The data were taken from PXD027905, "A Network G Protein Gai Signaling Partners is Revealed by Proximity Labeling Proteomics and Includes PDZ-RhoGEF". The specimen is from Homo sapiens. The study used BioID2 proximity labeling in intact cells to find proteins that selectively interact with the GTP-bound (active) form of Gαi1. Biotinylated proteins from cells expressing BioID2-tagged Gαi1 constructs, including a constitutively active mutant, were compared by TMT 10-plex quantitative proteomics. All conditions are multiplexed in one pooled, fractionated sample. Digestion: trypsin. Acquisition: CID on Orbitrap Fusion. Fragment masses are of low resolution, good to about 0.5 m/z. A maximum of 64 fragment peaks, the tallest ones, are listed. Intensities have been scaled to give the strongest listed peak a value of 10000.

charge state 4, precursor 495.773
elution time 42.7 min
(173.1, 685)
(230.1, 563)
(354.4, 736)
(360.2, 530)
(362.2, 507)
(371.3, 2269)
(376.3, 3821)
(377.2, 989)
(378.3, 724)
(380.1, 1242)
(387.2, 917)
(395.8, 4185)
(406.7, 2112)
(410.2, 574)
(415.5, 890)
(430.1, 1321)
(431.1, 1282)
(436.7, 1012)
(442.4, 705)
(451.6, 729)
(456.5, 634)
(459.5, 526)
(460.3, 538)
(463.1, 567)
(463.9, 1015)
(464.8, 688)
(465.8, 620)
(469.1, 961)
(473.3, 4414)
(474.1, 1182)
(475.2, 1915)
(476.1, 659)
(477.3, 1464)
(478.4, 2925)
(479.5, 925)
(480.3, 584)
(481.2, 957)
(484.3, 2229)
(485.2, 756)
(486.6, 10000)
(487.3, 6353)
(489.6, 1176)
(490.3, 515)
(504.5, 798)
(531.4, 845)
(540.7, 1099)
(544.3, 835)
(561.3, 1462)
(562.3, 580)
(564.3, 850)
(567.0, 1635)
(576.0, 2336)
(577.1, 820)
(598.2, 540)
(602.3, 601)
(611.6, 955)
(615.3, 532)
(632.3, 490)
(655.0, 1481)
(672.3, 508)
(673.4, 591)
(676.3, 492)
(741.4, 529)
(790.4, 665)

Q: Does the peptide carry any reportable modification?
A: Yes; a TMT 6/10/11-plex tag on the N-terminus and a TMT 6/10/11-plex tag on K16.

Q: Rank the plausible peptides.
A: (tmt)-AEGGQSAAAHSAHTVK(tmt)
How sure: 99%
Next best: -

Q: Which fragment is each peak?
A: 376.3 is y1, 377.2 is y1 isotope, 430.1 is b2, 469.1 is b3-H2O or b13^3+, 475.2 is y2, 476.1 is y2 isotope, 486.6 is b9^2+, 540.7 is y8^2+, 544.3 is b4, 576.0 is y9^2+ or y3, 611.6 is y10^2+, 655.0 is y11^2+, 672.3 is b5

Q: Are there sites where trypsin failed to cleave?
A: The peptide contains none.

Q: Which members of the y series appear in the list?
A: y1, y2, y8, y10 and y11.